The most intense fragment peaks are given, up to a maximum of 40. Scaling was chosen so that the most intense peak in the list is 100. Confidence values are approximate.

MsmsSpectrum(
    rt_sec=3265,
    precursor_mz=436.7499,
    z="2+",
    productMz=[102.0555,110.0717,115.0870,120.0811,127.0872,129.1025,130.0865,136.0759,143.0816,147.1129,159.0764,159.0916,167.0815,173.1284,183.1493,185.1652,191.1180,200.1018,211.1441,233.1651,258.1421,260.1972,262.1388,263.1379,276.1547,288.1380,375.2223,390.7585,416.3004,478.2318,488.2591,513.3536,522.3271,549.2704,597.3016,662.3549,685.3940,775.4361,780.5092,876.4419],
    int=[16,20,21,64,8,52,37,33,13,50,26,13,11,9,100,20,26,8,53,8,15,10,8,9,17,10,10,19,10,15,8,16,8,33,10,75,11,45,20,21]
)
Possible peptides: {"PLIACVEK": 0.99}
PTMs: none; Elemental formula: C39H69N9O11S; Share of listed intensity explained: 55%; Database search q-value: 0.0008; Protein: Cullin-4A (Cul4a, Q3TCH7); Position in protein: 285-292; Organism: Mus musculus; Observed mass: 871.485 Da
Explained peaks: y1+ +K at 147.1129; y2+ +E at 276.1547; y3+ +V at 375.2223; y4+ +C at 478.2318; y5+ +A at 549.2704; y6+ +I at 662.3549; y7+ +L at 775.4361; b2+ +PL at 211.1441; y1-H2O+ at 129.1025; y1-NH3+ at 130.0865; y2-H2O+ at 258.1421; a2+ at 183.1493; int IAC at 288.1380; immonium E at 102.0555

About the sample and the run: Biological source: Mus musculus. Recorded for this sample: strain: C57BL/10J; extract: SDS lysate, MED FASP LysC and trypsin digest. The proteins underwent trypsin digestion. Instrument: Q Exactive HF (fragmentation by HCD).